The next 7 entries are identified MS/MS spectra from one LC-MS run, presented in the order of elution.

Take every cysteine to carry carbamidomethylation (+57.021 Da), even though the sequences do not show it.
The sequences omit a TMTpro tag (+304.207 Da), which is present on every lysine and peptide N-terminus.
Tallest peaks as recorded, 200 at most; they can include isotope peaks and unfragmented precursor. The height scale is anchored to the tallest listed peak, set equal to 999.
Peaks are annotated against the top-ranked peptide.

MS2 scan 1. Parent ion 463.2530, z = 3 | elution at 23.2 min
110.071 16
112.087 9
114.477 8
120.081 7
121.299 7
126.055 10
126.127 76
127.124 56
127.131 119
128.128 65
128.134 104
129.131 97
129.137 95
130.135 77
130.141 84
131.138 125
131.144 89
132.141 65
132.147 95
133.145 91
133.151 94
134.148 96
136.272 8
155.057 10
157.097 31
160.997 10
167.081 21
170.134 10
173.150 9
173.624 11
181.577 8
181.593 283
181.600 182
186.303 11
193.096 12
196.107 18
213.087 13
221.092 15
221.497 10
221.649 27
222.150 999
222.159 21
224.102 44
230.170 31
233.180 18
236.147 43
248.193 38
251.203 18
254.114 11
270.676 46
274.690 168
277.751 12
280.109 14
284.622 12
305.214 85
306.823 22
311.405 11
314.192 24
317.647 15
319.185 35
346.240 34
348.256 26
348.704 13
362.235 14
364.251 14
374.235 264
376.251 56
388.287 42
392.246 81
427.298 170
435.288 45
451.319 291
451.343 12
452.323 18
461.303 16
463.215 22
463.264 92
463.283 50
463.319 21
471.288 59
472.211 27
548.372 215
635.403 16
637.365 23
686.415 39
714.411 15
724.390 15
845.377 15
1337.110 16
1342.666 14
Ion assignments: [(126.127, "reporter"), (127.124, "reporter"), (127.131, "reporter"), (128.128, "reporter"), (128.134, "reporter"), (129.131, "reporter"), (129.137, "reporter"), (130.135, "reporter"), (130.141, "reporter"), (131.138, "reporter"), (131.144, "reporter"), (132.141, "reporter"), (132.147, "reporter"), (133.145, "reporter"), (133.151, "reporter"), (134.148, "reporter"), (274.690, "y2^2"), (305.214, "cleaved tag"), (451.319, "y1"), (452.323, "y1 M+1"), (471.288, "b2-98"), (472.211, "b1"), (548.372, "y2"), (635.403, "y3")]
Shortlist:
  S(+79.97)PPSSPK | 90%
Calculated mass: 1386.7405 Da
Observed mass: 1386.737 Da

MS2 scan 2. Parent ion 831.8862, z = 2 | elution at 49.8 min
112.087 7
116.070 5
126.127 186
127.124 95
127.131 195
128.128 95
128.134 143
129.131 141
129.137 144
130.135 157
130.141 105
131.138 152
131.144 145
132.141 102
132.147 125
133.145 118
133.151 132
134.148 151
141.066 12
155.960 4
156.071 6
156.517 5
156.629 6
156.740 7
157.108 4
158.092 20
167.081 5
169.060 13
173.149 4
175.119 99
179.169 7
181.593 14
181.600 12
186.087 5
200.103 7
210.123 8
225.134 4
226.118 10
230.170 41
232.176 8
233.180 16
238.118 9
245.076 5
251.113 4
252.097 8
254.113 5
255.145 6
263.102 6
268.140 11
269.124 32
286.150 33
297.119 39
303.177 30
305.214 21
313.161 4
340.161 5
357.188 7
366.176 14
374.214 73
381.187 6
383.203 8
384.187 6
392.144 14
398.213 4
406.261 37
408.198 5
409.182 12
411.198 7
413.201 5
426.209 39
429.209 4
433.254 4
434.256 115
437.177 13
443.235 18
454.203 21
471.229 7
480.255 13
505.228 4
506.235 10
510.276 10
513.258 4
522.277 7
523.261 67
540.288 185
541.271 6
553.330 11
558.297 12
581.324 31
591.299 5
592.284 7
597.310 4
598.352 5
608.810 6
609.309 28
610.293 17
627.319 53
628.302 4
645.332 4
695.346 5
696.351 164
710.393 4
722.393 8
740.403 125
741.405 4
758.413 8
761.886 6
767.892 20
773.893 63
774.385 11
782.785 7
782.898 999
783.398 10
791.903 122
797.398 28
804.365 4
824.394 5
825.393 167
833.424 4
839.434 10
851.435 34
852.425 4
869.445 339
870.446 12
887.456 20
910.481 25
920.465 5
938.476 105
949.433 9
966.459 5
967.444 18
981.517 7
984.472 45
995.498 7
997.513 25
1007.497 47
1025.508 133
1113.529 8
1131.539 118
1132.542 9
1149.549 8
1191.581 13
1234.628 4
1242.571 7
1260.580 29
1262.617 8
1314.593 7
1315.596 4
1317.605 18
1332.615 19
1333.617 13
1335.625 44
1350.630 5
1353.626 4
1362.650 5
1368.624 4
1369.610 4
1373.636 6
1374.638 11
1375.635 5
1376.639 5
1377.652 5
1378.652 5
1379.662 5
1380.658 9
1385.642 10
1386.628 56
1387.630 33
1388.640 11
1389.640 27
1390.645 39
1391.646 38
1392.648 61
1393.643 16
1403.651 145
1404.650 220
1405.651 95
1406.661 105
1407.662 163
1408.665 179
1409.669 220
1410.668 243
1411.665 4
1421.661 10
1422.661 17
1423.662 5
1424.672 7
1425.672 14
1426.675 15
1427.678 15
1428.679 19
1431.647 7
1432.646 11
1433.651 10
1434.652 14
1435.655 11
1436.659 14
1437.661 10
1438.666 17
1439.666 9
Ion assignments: [(112.087, "Imm-R-17"), (126.127, "reporter"), (127.124, "reporter"), (127.131, "reporter"), (128.128, "reporter"), (128.134, "reporter"), (129.131, "reporter"), (129.137, "reporter"), (130.135, "reporter"), (130.141, "reporter"), (131.138, "reporter"), (131.144, "reporter"), (132.141, "reporter"), (132.147, "reporter"), (133.145, "reporter"), (133.151, "reporter"), (134.148, "reporter"), (157.108, "y1-18"), (158.092, "y1-17"), (175.119, "y1"), (200.103, "int(AQ)"), (245.076, "int(DE)"), (263.102, "int(FD)"), (286.150, "y2-17"), (303.177, "y2"), (305.214, "cleaved tag"), (357.188, "y3-17"), (374.214, "y3"), (392.144, "int(FDE)"), (406.261, "a1"), (434.256, "b1"), (443.235, "y4-98"), (505.228, "int(FDEL)"), (540.288, "y5-98"), (553.330, "a2"), (581.324, "b2"), (627.319, "y6-98"), (696.351, "b3"), (740.403, "y7-98"), (741.405, "y7-98 M+1"), (782.898, "prec-98^2"), (783.398, "prec-98^2 M+1"), (797.398, "a4"), (825.393, "b4"), (869.445, "y8-98"), (870.446, "y8-98 M+1"), (910.481, "a5"), (920.465, "b5-18"), (938.476, "b5"), (984.472, "y9-98"), (997.513, "a6"), (1007.497, "b6-18"), (1025.508, "b6"), (1131.539, "y10-98"), (1132.542, "y10-98 M+1"), (1191.581, "b8-98"), (1262.617, "b9-98")]
Shortlist:
  EFDELSPS(+79.97)AQR | 85%
  EFDELS(+79.97)PSAQR | 10%
Calculated mass: 1661.7623 Da
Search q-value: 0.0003
Source protein: Sarcoplasmic/endoplasmic reticulum calcium ATPase 2 (Atp2a2, O55143)
Position in protein: 656-666
Species: Mus musculus
Observed mass: 1661.758 Da

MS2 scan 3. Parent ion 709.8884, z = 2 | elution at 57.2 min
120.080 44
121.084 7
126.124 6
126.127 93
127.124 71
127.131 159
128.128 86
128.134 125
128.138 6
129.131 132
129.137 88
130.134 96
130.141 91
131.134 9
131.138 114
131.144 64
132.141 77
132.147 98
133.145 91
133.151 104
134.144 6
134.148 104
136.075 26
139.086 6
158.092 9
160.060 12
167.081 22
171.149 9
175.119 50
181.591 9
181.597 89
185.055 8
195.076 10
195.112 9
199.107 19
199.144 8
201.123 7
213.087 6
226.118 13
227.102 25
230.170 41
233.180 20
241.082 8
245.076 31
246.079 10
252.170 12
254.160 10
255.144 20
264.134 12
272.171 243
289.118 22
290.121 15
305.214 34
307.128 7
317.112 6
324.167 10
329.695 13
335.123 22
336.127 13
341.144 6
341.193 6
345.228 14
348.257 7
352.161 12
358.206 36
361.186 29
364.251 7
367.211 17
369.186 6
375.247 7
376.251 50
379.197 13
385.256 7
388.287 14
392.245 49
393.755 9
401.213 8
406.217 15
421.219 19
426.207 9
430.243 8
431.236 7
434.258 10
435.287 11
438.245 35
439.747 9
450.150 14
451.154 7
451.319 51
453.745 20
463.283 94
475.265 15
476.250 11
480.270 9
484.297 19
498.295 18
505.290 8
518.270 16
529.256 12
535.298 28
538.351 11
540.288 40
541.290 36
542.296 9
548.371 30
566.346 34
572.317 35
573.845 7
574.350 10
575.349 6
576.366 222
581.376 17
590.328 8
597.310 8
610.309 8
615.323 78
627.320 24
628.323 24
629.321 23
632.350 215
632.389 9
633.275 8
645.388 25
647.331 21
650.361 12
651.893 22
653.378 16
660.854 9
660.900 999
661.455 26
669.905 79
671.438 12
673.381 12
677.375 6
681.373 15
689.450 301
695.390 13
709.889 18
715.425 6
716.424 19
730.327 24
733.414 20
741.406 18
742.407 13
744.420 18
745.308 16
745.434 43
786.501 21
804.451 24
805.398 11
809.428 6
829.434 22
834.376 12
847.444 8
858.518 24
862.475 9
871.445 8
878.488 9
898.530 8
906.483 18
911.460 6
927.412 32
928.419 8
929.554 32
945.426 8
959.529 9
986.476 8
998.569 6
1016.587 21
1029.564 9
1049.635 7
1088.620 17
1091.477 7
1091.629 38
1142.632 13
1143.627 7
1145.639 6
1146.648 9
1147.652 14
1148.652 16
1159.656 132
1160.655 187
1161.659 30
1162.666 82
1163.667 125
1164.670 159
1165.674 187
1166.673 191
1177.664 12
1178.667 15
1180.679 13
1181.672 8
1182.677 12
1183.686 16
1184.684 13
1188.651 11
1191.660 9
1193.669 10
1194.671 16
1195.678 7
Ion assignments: [(126.124, "reporter"), (126.127, "reporter"), (127.124, "reporter"), (127.131, "reporter"), (128.128, "reporter"), (128.134, "reporter"), (128.138, "reporter"), (129.131, "reporter"), (129.137, "reporter"), (130.134, "reporter"), (130.141, "reporter"), (131.134, "reporter"), (131.138, "reporter"), (131.144, "reporter"), (132.141, "reporter"), (132.147, "reporter"), (133.145, "reporter"), (133.151, "reporter"), (134.144, "reporter"), (134.148, "reporter"), (158.092, "y1-17"), (175.119, "y1"), (195.112, "int(PP)"), (254.160, "y2-18"), (255.144, "y2-17"), (272.171, "y2"), (305.214, "cleaved tag"), (341.193, "y3-98"), (364.251, "a1"), (392.245, "b1"), (435.287, "a2"), (438.245, "y4-98"), (463.283, "b2"), (535.298, "y5-98"), (548.371, "a3"), (576.366, "b3"), (632.350, "y6-98"), (633.275, "y5"), (660.900, "prec-98^2"), (661.455, "a4"), (671.438, "b4-18"), (689.450, "b4"), (709.889, "prec^2"), (730.327, "y6"), (745.434, "y7-98"), (786.501, "b5"), (858.518, "y8-98"), (929.554, "y9-98"), (1049.635, "b8-98")]
Shortlist:
  SALLPPPS(+79.97)PR | 99%
Calculated mass: 1417.7655 Da
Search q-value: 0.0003
Source protein: Striated muscle-specific serine/threonine-protein kinase (Speg, Q62407)
Position in protein: 309-318
Species: Mus musculus
Observed mass: 1417.762 Da

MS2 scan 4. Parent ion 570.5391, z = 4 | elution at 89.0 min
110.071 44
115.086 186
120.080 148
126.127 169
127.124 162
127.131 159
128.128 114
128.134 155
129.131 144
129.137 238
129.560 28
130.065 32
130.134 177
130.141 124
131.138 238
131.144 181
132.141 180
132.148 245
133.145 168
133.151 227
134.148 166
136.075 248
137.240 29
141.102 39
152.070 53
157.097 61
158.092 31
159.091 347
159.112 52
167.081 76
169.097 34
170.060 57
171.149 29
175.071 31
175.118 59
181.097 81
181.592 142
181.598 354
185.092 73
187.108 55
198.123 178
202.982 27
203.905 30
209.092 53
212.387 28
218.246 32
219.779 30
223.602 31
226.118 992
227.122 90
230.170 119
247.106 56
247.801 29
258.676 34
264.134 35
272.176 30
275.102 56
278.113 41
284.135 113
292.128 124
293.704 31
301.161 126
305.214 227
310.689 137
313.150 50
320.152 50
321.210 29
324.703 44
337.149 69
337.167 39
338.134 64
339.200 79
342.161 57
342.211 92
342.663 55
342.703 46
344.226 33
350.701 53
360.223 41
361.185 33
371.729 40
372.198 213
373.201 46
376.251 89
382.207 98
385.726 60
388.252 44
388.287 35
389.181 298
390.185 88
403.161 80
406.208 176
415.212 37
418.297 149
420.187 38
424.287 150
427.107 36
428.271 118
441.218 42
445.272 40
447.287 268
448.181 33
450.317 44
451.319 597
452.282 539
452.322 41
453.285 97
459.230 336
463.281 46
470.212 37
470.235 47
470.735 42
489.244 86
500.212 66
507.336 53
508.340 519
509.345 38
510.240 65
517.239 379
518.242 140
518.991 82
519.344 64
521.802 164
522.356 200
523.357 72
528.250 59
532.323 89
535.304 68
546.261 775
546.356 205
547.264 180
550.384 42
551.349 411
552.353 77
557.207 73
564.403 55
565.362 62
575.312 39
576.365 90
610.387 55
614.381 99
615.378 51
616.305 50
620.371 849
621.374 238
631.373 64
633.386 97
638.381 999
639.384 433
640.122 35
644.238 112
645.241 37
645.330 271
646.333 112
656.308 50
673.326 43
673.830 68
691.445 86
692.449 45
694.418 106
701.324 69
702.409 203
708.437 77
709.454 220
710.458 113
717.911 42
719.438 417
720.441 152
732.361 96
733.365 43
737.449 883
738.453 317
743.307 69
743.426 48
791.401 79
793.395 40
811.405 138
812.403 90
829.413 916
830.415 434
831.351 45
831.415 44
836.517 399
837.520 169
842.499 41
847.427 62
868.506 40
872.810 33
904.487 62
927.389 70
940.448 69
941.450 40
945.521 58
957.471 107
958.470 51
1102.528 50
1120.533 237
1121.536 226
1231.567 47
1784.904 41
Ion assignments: [(120.080, "Imm-F"), (126.127, "reporter"), (127.124, "reporter"), (127.131, "reporter"), (128.128, "reporter"), (128.134, "reporter"), (129.131, "reporter"), (129.137, "reporter"), (130.134, "reporter"), (130.141, "reporter"), (131.138, "reporter"), (131.144, "reporter"), (132.141, "reporter"), (132.148, "reporter"), (133.145, "reporter"), (133.151, "reporter"), (134.148, "reporter"), (136.075, "Imm-Y"), (157.097, "int(PS-28)"), (158.092, "y1-17"), (159.112, "int(VS-28)"), (167.081, "int(PS-18)"), (169.097, "int(VS-18)"), (175.071, "int(SS)"), (175.118, "y1"), (185.092, "int(PS)"), (187.108, "int(VS)"), (198.123, "int(PQ-28)"), (226.118, "int(PQ)"), (227.122, "int(PQ) M+1"), (264.134, "int(QY-28)"), (292.128, "int(QY)"), (301.161, "y3-98"), (305.214, "cleaved tag"), (313.150, "int(QPS)"), (372.198, "y4-98"), (373.201, "y4-98 M+1"), (389.181, "int(PQY)"), (390.185, "int(PQY) M+1"), (415.212, "y9-98^2"), (420.187, "int(QYQ)"), (424.287, "a1"), (452.282, "b1"), (453.285, "b1 M+1"), (459.230, "y5-98"), (517.239, "int(PQYQ)"), (518.242, "int(PQYQ) M+1"), (546.261, "y6-98"), (547.264, "y6-98 M+1"), (551.349, "b2"), (552.353, "b2 M+1"), (557.207, "y5"), (610.387, "a3"), (620.371, "b3-18"), (621.374, "b3-18 M+1"), (638.381, "b3"), (639.384, "b3 M+1"), (644.238, "y6"), (645.241, "y6 M+1"), (645.330, "y7-98"), (646.333, "y7-98 M+1"), (673.326, "y13-98^2"), (673.830, "y13-98^2 M+1"), (701.324, "int(PQYQPS)"), (709.454, "a4"), (710.458, "a4 M+1"), (719.438, "b4-18"), (720.441, "b4-18 M+1"), (732.361, "y8-98"), (733.365, "y8-98 M+1"), (737.449, "b4"), (738.453, "b4 M+1"), (743.307, "y7"), (829.413, "y9-98"), (830.415, "y9-98 M+1"), (831.415, "y9-98 M+2"), (836.517, "b5"), (837.520, "b5 M+1"), (927.389, "y9"), (957.471, "y10-98"), (958.470, "y10-98 M+1"), (1120.533, "y11-98"), (1121.536, "y11-98 M+1")]
Shortlist:
  FVSVVPQYQPSVSSAGS(+79.97)R | 99%
Calculated mass: 2278.1320 Da
Source protein: Raftlin (Rftn1, Q6A0D4)
Position in protein: 158-175
Species: Mus musculus
Observed mass: 2278.127 Da

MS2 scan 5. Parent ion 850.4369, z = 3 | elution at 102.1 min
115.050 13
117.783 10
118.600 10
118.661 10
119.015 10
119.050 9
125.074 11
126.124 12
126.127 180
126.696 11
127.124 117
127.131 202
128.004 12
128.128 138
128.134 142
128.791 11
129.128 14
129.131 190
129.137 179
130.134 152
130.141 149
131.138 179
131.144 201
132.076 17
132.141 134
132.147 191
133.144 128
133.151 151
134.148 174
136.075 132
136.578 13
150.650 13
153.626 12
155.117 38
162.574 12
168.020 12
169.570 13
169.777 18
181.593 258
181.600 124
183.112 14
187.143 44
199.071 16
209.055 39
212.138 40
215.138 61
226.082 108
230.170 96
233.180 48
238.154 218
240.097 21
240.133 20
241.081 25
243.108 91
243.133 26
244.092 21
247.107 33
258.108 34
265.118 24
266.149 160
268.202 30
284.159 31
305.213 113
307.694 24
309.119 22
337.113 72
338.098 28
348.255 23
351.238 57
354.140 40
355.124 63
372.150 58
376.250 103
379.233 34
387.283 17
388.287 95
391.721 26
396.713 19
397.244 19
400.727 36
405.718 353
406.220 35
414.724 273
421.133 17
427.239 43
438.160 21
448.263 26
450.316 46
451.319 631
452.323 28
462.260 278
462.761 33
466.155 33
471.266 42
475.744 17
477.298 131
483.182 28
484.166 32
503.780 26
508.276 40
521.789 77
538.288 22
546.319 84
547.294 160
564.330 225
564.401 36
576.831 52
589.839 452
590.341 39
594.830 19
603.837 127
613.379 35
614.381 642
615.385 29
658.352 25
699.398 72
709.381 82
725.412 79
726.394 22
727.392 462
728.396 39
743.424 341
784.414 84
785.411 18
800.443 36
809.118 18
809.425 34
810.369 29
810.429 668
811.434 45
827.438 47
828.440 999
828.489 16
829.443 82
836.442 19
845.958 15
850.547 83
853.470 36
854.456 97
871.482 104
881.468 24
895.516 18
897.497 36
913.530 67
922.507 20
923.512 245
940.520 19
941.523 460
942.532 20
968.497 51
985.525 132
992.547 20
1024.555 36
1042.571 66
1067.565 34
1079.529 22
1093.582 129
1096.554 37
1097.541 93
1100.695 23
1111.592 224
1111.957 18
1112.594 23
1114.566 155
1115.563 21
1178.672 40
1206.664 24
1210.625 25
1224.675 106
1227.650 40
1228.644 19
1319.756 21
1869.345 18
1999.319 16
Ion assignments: [(126.124, "reporter"), (126.127, "reporter"), (127.124, "reporter"), (127.131, "reporter"), (128.128, "reporter"), (128.134, "reporter"), (129.128, "reporter"), (129.131, "reporter"), (129.137, "reporter"), (130.134, "reporter"), (130.141, "reporter"), (131.138, "reporter"), (131.144, "reporter"), (132.141, "reporter"), (132.147, "reporter"), (133.144, "reporter"), (133.151, "reporter"), (134.148, "reporter"), (136.075, "Imm-Y"), (187.143, "int(TI-28)"), (215.138, "int(TI)"), (226.082, "int(EN-18)"), (240.097, "int(QE-18)"), (243.108, "int(NQ)"), (243.133, "int(IE)"), (244.092, "int(EN)"), (247.107, "int(YT-18)"), (258.108, "int(QE)"), (265.118, "int(YT)"), (305.213, "cleaved tag"), (307.694, "y2^2"), (348.255, "a1"), (354.140, "int(ENQ-18)"), (372.150, "int(ENQ)"), (376.250, "b1"), (427.239, "y4-18^2"), (451.319, "y1"), (452.323, "y1 M+1"), (477.298, "b2"), (483.182, "int(TITS(+79.97))"), (546.319, "b3-18"), (564.330, "b3"), (614.381, "y2"), (615.385, "y2 M+1"), (699.398, "a4"), (709.381, "b4-18"), (725.412, "y3-18"), (726.394, "y3-17"), (727.392, "b4"), (728.396, "b4 M+1"), (743.424, "y3"), (800.443, "a5"), (810.429, "b5-18"), (811.434, "b5-18 M+1"), (828.440, "b5"), (829.443, "b5 M+1"), (853.470, "y4-18"), (854.456, "y4-17"), (871.482, "y4"), (913.530, "a6"), (923.512, "b6-18"), (941.523, "b6"), (942.532, "b6 M+1"), (968.497, "y5-17"), (985.525, "y5"), (1024.555, "b7-18"), (1042.571, "b7"), (1096.554, "y6-18"), (1097.541, "y6-17"), (1111.592, "b8-98"), (1112.594, "b8-98 M+1"), (1114.566, "y6"), (1115.563, "y6 M+1"), (1210.625, "y7-17"), (1224.675, "b9-98"), (1227.650, "y7"), (1228.644, "y7 M+1")]
Shortlist:
  ATSYTITS(+79.97)LIENQEYK | 99%
Calculated mass: 2548.2959 Da
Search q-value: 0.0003
Source protein: Titin (Ttn, A2ASS6)
Position in protein: 23602-23617
Species: Mus musculus
Observed mass: 2548.289 Da

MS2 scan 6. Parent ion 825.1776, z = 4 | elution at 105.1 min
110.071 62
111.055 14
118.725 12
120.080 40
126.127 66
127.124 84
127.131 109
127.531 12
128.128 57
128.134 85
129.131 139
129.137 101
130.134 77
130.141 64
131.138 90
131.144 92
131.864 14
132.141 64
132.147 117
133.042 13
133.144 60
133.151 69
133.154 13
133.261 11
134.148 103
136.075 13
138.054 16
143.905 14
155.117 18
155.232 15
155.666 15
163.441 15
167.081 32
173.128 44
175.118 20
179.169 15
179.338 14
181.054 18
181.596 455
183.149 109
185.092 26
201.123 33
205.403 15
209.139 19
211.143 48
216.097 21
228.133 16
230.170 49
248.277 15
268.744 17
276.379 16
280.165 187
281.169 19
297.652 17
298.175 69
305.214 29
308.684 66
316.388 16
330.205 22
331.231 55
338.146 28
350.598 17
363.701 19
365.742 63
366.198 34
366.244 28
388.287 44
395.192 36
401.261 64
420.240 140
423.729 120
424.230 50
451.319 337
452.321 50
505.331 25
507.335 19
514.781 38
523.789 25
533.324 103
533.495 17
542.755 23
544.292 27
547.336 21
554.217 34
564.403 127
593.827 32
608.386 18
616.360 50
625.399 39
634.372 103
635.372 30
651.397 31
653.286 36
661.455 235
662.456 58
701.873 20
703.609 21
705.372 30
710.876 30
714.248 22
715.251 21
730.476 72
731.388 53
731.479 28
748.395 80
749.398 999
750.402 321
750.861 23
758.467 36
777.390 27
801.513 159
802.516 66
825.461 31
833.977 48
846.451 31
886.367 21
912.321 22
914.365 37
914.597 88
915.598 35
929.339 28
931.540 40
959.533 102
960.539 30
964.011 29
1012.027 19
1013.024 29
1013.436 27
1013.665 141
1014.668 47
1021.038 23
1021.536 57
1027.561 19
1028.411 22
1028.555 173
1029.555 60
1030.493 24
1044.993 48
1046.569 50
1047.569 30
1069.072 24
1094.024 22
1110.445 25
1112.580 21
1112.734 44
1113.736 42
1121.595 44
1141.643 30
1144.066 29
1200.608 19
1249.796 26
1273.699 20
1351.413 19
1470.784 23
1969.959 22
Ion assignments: [(110.071, "Imm-H"), (126.127, "reporter"), (127.124, "reporter"), (127.131, "reporter"), (128.128, "reporter"), (128.134, "reporter"), (129.131, "reporter"), (129.137, "reporter"), (130.134, "reporter"), (130.141, "reporter"), (131.138, "reporter"), (131.144, "reporter"), (132.141, "reporter"), (132.147, "reporter"), (133.042, "Imm-C(cam)"), (133.144, "reporter"), (133.151, "reporter"), (133.154, "reporter"), (134.148, "reporter"), (173.128, "int(LS-28)"), (183.149, "int(PL-28)"), (201.123, "int(LS)"), (211.143, "int(PL)"), (216.097, "int(NT)"), (228.133, "int(LN)"), (280.165, "int(PLS-18)"), (281.169, "int(PLS-18) M+1"), (298.175, "int(PLS)"), (305.214, "cleaved tag"), (331.231, "y3^2"), (338.146, "int(EAH)"), (365.742, "y4-98^2"), (366.244, "y4-98^2 M+1"), (401.261, "y5-98^2"), (420.240, "b1"), (451.319, "y1"), (452.321, "y1 M+1"), (505.331, "a2"), (507.335, "y7-98^2"), (533.324, "b2"), (564.403, "y2"), (616.360, "b3-18"), (625.399, "y9-98^2"), (634.372, "b3"), (635.372, "b3 M+1"), (661.455, "y3"), (662.456, "y3 M+1"), (730.476, "y4-98"), (731.388, "b4-18"), (731.479, "y4-98 M+1"), (749.398, "b4"), (750.402, "b4 M+1"), (801.513, "y5-98"), (802.516, "y5-98 M+1"), (846.451, "b5"), (914.597, "y6-98"), (915.598, "y6-98 M+1"), (931.540, "a6"), (959.533, "b6"), (960.539, "b6 M+1"), (964.011, "y15-98^2"), (1013.665, "y7-98"), (1014.668, "y7-98 M+1"), (1021.038, "y16-98^2"), (1028.555, "b7-18"), (1029.555, "b7-18 M+1"), (1046.569, "b7"), (1047.569, "b7 M+1"), (1094.024, "b17^2"), (1112.734, "y8-98"), (1113.736, "y8-98 M+1"), (1141.643, "b8-18"), (1249.796, "y9-98"), (1273.699, "b9")]
Shortlist:
  DITDPLSLNTCTDEAHVVLAS(+79.97)PLK | 99%
Calculated mass: 3296.6861 Da
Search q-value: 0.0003
Source protein: 7SK snRNA methylphosphate capping enzyme (Mepce, Q8K3A9)
Position in protein: 209-232
Species: Mus musculus
Observed mass: 3296.681 Da

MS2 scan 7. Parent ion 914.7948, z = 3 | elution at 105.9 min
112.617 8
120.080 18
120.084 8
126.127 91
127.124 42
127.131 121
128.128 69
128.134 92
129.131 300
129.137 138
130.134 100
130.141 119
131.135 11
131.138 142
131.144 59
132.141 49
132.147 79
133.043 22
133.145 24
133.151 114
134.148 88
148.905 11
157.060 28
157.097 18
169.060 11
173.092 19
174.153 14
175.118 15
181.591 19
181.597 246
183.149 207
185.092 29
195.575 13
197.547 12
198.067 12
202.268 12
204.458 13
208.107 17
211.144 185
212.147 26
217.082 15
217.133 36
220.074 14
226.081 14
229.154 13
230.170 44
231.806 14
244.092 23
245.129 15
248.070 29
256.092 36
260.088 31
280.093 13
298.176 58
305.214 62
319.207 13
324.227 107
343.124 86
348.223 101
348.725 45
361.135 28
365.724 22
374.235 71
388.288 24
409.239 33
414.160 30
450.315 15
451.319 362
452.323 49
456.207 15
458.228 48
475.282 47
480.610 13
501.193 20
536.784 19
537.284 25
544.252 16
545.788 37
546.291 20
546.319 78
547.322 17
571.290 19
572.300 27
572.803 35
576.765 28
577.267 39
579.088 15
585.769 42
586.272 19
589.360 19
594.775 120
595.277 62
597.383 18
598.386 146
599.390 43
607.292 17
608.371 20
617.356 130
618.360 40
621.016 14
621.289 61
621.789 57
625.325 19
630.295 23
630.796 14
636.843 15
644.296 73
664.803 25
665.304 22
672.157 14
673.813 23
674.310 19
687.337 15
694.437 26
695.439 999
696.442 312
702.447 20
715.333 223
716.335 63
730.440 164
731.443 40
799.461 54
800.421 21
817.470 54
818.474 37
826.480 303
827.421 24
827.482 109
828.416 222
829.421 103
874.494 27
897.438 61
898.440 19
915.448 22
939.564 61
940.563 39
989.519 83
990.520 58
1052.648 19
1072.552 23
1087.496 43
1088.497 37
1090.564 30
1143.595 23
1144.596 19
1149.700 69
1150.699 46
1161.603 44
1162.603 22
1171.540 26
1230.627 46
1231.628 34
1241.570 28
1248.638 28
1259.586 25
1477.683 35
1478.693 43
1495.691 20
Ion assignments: [(120.080, "Imm-F"), (126.127, "reporter"), (127.124, "reporter"), (127.131, "reporter"), (128.128, "reporter"), (128.134, "reporter"), (129.131, "reporter"), (129.137, "reporter"), (130.134, "reporter"), (130.141, "reporter"), (131.135, "reporter"), (131.138, "reporter"), (131.144, "reporter"), (132.141, "reporter"), (132.147, "reporter"), (133.043, "Imm-C(cam)"), (133.145, "reporter"), (133.151, "reporter"), (134.148, "reporter"), (157.097, "int(SP-28)"), (173.092, "int(TA)"), (183.149, "int(PI-28)"), (185.092, "int(SP)"), (211.144, "int(PI)"), (212.147, "int(PI) M+1"), (217.082, "int(DT)"), (220.074, "int(SC-28)"), (245.129, "int(IM)"), (248.070, "int(SC)"), (260.088, "int(SGD)"), (298.176, "int(SPI)"), (305.214, "cleaved tag"), (324.227, "int(PII)"), (348.223, "y3^2"), (348.725, "y3^2 M+1"), (361.135, "int(SGDT)"), (451.319, "y1"), (452.323, "y1 M+1"), (475.282, "b2-98"), (546.319, "b3-98"), (547.322, "b3-98 M+1"), (598.386, "y2"), (599.390, "y2 M+1"), (617.356, "b4-98"), (618.360, "b4-98 M+1"), (644.296, "b3"), (687.337, "a4"), (695.439, "y3"), (696.442, "y3 M+1"), (715.333, "b4"), (716.335, "b4 M+1"), (730.440, "b5-98"), (731.443, "b5-98 M+1"), (800.421, "a5"), (817.470, "b6-98"), (818.474, "b6-98 M+1"), (826.480, "y4"), (827.482, "y4 M+1"), (828.416, "b5"), (829.421, "b5 M+1"), (874.494, "b7-98"), (897.438, "b6-18"), (898.440, "b6-18 M+1"), (939.564, "y5"), (940.563, "y5 M+1"), (989.519, "b8-98"), (990.520, "b8-98 M+1"), (1052.648, "y6"), (1087.496, "b8"), (1088.497, "b8 M+1"), (1090.564, "b9-98"), (1149.700, "y7"), (1150.699, "y7 M+1"), (1161.603, "b10-98"), (1162.603, "b10-98 M+1"), (1241.570, "b10-18"), (1248.638, "b11-98"), (1259.586, "b10"), (1495.691, "b13-98")]
Shortlist:
  S(+79.97)TAALSGDTASCSPIIMPFK | 95%
Calculated mass: 2741.3666 Da
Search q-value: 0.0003
Source protein: Ensconsin (Map7, O88735)
Position in protein: 242-261
Species: Mus musculus
Observed mass: 2741.363 Da

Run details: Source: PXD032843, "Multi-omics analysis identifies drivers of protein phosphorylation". Derived from Mus musculus. Conditions of this sample: strain: Collaborative Cross strains (mixed in multiplex); material: heart; treatment: fasted 6 hours; extract: Fe-NTA phosphopeptide enrichment; multiplexed samples: male and female mice of 58 Collaborative Cross strains plus pooled reference. The peptides result from digestion with trypsin. The fragmentation method was HCD.